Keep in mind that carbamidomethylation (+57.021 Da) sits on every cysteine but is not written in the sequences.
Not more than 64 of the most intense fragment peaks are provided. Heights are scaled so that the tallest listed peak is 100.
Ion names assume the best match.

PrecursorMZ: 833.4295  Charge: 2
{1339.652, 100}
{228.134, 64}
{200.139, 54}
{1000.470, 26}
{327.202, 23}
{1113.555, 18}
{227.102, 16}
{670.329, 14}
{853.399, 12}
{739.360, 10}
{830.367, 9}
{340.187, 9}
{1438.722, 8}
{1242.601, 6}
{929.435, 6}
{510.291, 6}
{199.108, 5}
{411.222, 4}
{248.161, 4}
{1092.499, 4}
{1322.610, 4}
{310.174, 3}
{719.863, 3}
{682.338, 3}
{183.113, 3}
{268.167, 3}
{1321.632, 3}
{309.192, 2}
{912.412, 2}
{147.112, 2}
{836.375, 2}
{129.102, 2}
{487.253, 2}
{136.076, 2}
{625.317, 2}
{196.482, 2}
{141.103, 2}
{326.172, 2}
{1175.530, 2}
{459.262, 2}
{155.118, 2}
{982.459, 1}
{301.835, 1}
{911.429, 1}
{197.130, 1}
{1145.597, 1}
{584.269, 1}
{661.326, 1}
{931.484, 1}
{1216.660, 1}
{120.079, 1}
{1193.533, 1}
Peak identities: 147.112 y_1, 248.161 y_2, 411.222 y_3, 510.291 y_4, 625.317 y_5, 682.338 y_6, 739.360 y_7, 853.399 y_8, 1000.470 y_9, 1113.555 y_10, 1242.601 y_11, 1339.652 y_12, 670.329 y_12 2+, 1438.722 y_13, 719.863 y_13 2+, 228.134 b_2, 327.202 b_3, 129.102 y_1-H2O, 836.375 y_8-NH3, 982.459 y_9-H2O, 1321.632 y_12-H2O, 661.326 y_12-H2O 2+, 309.192 b_3-H2O, 310.174 b_3-NH3, 200.139 a_2, 197.130 int. VP, 199.108 int. PE-CO, 227.102 int. PE, 326.172 int. VPE, 340.187 int. PEI, 487.253 int. PEIF, 120.079 F immonium, 136.076 Y immonium
Matches:
- NIVPEIFNGGDVYTK - 99%
Theoretical neutral mass: 1664.8410 Da; Bonds covered: 13 of 14; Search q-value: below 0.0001; Protein's organism: Sordaria macrospora; Residues whose order the peaks leave open: N1-I2

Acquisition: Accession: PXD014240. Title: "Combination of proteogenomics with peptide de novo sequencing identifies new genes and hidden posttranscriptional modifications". The biological material was derived from Sordaria macrospora. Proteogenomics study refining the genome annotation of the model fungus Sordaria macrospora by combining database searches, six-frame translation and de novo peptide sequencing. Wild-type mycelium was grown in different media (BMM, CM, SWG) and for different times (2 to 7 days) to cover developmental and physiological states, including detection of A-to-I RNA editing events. Experimental condition: strain: R19027 (wild type); genotype: wild type; genome: PRJNA391581; material: mycelium; time: 7 days; medium: BMM liquid medium; method: trypsin digestion, pH 8. Digestion was done with trypsin.